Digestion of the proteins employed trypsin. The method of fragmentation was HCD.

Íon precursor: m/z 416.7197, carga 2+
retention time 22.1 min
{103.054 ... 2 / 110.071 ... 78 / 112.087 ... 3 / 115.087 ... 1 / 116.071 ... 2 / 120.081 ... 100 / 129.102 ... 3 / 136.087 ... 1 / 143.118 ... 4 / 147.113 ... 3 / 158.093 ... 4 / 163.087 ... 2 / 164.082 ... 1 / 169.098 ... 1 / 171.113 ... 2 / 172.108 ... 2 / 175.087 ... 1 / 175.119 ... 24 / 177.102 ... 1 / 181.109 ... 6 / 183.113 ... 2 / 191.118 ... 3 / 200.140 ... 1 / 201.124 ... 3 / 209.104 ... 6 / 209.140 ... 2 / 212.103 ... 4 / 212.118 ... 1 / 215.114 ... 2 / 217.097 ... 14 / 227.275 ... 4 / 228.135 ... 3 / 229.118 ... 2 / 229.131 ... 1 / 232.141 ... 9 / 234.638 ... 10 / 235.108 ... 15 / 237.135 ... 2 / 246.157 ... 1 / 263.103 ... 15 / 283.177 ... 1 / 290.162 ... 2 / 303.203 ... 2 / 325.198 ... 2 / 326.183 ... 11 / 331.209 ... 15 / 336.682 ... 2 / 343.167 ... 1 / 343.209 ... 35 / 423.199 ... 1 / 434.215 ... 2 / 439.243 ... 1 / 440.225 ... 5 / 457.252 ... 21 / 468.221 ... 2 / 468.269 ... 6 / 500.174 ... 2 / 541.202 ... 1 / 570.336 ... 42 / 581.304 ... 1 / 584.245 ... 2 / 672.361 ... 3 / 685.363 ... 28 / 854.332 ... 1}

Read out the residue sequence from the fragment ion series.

Precursor at m/z 416.7197 and 2+, hence neutral mass 831.425 Da.

y ions read from the C-terminal end; the starting point is water plus a proton (19.018):
y1 175.119: +156.101 = R
y2 246.157: +71.038 = A
y3 343.209: +97.052 = P
y4 457.252: +114.043 = N
y5 570.336: +113.084 = L/I
y6 685.363: +115.027 = D
Gap from the last y ion to MH+: 147.07 = F

The matched sequence, FDLNPAR, has a theoretical mass of 831.424 Da. The steps do not tell L from I, so the letters chosen there are not shown by the ladders.

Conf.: 99%
Peaks accounted for: 112.087 is imm R-NH3 | 120.081 is imm F | 158.093 is y1-NH3 | 169.098 is PA internal | 175.119 is y1 | 200.140 is LN-CO internal | 201.124 is DL-CO internal | 212.103 is NP internal | 228.135 is LN internal | 229.118 is DL internal | 229.131 is y4^2 | 235.108 is a2 | 246.157 is y2 | 263.103 is b2 | 325.198 is y3-H2O | 326.183 is y3-NH3 | 343.209 is y3 | 439.243 is y4-H2O | 440.225 is y4-NH3 | 457.252 is y4 | 570.336 is y5 | 685.363 is y6